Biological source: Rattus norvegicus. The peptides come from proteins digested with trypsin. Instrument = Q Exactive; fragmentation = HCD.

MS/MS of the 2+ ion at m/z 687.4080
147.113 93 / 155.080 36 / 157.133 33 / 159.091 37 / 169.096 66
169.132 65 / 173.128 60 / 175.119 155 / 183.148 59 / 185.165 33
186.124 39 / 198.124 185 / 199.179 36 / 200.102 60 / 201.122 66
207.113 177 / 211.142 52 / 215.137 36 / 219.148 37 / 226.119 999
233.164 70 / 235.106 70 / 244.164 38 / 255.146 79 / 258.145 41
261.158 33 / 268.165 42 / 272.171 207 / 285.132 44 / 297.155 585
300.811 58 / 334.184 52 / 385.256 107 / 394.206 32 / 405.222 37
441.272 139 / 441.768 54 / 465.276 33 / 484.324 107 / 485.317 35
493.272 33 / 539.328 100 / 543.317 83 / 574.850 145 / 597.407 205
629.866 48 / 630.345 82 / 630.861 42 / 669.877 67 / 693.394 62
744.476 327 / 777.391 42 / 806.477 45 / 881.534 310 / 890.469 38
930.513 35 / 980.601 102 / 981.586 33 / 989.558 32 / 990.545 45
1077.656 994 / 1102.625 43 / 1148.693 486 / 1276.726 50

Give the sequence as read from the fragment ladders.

The uncharged mass of the precursor at m/z 687.4080 (2+) is 1372.801 Da.

Here is the y series, read from the C-terminus and starting from water plus a proton (19.018):
y1 175.119: +156.101 = R
y2 272.171: +97.052 = P
y3 385.256: +113.085 = L/I
y4 484.324: +99.068 = V
y5 597.407: +113.083 = L/I
y6 744.476: +147.069 = F
y7 881.534: +137.058 = H
y8 980.601: +99.067 = V
y9 1077.656: +97.055 = P
y10 1148.693: +71.037 = A
The whole peptide (MH+) lies 225.12 above the last y ion, matching a mass that would fit P + Q

b fragments, read from the N-terminus, starting with one proton (1.007):
b2 226.119: +225.112 = a mass that would fit P + Q
b3 297.155: +71.036 = A
b4 394.206: +97.051 = P
b5 493.272: +99.066 = V
b? 989.558: +496.286 = an unread stretch
Subtracting water and the last b ion from MH+: 366.24 = an unread stretch

Partial sequence: <gap 225.112>APVHFLVLPR. Mass does not tell L from I, so L stands for either.

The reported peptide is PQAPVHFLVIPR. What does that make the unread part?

225.112 Da is PQ, whose residues add up to 225.111.
Whole peptide: calculated 1372.798 Da, measured 1372.801.

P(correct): 99%
Peak annotations: 169.096 int AP, 175.119 y(1), 183.148 int IP-CO, 198.124 a(2), 200.102 int QA, 211.142 int IP, 226.119 b(2), 233.164 int FL-CO, 255.146 y(2)-NH3, 261.158 int FL, 268.165 int APV, 272.171 y(2), 285.132 int HF, 297.155 b(3), 334.184 int PVH, 385.256 y(3), 394.206 b(4), 405.222 int APVH, 441.272 y(7)(2+), 484.324 y(4), 493.272 b(5), 539.328 y(9)(2+), 574.850 y(10)(2+), 597.407 y(5), 744.476 y(6), 881.534 y(7), 980.601 y(8), 989.558 b(9), 1077.656 y(9), 1148.693 y(10)